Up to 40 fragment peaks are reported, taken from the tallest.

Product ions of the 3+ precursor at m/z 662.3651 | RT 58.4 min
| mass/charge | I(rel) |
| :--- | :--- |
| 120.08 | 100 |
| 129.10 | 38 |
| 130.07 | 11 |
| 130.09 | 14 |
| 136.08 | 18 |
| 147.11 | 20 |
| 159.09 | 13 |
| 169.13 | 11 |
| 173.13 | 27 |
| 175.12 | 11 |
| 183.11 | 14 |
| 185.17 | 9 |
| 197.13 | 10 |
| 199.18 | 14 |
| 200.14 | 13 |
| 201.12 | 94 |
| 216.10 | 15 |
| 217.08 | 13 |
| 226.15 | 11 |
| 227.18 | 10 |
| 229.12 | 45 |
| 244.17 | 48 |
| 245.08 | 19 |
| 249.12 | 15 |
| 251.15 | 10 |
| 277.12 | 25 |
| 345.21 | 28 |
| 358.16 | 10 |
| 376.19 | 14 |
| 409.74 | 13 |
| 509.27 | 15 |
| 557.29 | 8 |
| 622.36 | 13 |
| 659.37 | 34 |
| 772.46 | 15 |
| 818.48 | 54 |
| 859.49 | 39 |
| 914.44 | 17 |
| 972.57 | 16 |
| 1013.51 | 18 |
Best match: AKN(deam)EILDEVISLSQVTPK [high, 95%]
Calculated mass: 1984.0728 Da
Error: +0.3 ppm
Share of listed intensity explained: 37%
Residues the ladder does not order: A1-K2, N3-I5, L6-E8, S13-V15
Peak identities: 129.10 -> y1-H2O | 130.09 -> y1-NH3 | 147.11 -> y1 | 183.11 -> b2-NH3 | 200.14 -> b2 | 226.15 -> y2-H2O | 244.17 -> y2 | 345.21 -> y3 | 358.16 -> int(N(deam)EI) | 557.29 -> b5 | 659.37 -> y6 | 772.46 -> y7 | 859.49 -> y8 | 914.44 -> b8 | 972.57 -> y9 | 1013.51 -> b9

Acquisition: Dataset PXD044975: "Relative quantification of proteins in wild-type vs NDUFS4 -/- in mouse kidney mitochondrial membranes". The sample derives from Mus musculus. Sample conditions: material: kidney mitochondrial membranes; genotype: wild type; health: healthy; time: age 4-5 weeks. Proteolysis was carried out with trypsin. Fragment spectra were generated by HCD and measured on Q Exactive HF.